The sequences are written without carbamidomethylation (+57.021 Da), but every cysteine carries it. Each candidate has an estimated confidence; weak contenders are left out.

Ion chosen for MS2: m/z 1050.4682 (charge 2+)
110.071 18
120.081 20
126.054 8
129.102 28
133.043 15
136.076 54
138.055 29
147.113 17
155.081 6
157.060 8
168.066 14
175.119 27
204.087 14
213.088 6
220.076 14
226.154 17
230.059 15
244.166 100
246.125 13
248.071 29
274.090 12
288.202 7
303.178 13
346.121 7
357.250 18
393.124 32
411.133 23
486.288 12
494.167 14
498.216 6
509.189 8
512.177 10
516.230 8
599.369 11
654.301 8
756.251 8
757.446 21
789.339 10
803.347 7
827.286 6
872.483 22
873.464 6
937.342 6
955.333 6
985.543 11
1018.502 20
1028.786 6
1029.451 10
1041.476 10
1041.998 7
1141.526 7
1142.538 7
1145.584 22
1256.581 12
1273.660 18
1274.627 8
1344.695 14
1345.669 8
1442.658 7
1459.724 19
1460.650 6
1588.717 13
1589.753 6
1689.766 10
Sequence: CSYTEDAQCIDGTIE[Methyl]VPK
Confidence: about even, 50%
Also possible: something else, about even, 50%
Neutral mass: 2098.922 Da
Interpreted peaks: 129.102 (y1-H2O+); 133.043 (a1+); 136.076 (immonium Y); 147.113 (y1+); 220.076 (a2+); 226.154 (y2-H2O+); 230.059 (b2-H2O+); 244.166 (y2+); 248.071 (b2+); 393.124 (b3-H2O+); 411.133 (b3+); 486.288 (y4+); 494.167 (b4-H2O+); 509.189 (internal-YTED); 512.177 (b4+); 599.369 (y5+); 756.251 (b6+); 757.446 (y7+); 827.286 (b7+); 872.483 (y8+); 937.342 (b8-H2O+); 955.333 (b8+); 985.543 (y9+); 1041.476 (p-H2O++); 1145.584 (y10+); 1273.660 (y11+); 1344.695 (y12+); 1442.658 (y13-NH3+); 1459.724 (y13+); 1689.766 (y15+)

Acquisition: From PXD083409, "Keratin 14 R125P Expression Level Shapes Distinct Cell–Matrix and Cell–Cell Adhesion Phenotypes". Sample species: Homo sapiens. The sample: material: integrin adhesion complexes from keratinocytes; time: 72 h culture; extract: DTBP-crosslinked integrin adhesion complex isolation, in-gel trypsin digestion. The digest was prepared with trypsin. The spectra were recorded on Q Exactive HF.